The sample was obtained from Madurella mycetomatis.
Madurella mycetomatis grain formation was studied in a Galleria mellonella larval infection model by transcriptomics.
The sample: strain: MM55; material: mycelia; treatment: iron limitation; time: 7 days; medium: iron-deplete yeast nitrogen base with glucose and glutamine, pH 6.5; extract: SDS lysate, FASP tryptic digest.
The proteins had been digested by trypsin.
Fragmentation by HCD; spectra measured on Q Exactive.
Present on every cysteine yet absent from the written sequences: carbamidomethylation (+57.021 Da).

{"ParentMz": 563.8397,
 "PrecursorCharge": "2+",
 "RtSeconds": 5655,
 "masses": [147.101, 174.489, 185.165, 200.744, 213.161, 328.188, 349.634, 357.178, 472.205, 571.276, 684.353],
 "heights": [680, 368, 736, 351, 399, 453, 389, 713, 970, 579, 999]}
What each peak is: b2 +LV = 213.161, b3 +D = 328.188, b7 = 684.353, a2 = 185.165, internal DAGL = 357.178
Shortlist:
* LVDAGLDIVVL [possible]